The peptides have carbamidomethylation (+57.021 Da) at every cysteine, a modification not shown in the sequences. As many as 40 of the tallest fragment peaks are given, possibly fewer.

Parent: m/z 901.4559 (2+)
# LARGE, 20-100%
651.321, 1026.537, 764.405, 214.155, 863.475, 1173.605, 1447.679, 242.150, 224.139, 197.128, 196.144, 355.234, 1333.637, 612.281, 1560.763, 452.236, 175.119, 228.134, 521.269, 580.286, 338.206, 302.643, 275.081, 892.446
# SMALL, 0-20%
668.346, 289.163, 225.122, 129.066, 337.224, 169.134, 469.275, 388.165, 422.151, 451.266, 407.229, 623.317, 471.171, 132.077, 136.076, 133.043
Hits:
* QLLNCFYVIAQYNR, 99%
Theoretical neutral mass: 1800.8981 Da
Mass error: -0.5 ppm
Explained intensity: 82%
Neutral mass: 1800.897 Da
Order not fixed by the main ion series: Q1-L2, Q11-Y12
Fragment assignments: Imm-C(cam) at 133.043, Imm-Y at 136.076, y1 at 175.119, a2 at 214.155, b2-18 at 224.139, b2-17 at 225.122, internal-LN at 228.134, b2 at 242.150, internal-NC at 275.081, y2 at 289.163, b3-18 at 337.224, b3-17 at 338.206, b3 at 355.234, internal-LNC at 388.165, internal-NCF at 422.151, b4-18 at 451.266, b4 at 469.275, internal-CFY at 471.171, y4 at 580.286, b5-17 at 612.281, y5 at 651.321, y6 at 764.405, y7 at 863.475, precursor-18^2 at 892.446, y8 at 1026.537, y9 at 1173.605, y10 at 1333.637, y11 at 1447.679, y12 at 1560.763

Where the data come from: Organism of origin: Echinococcus multilocularis. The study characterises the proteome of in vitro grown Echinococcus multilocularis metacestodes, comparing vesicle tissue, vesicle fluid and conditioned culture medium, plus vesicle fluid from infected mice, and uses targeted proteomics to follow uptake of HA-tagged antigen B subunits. Proteolytic enzyme: trypsin. Ions fragmented via HCD.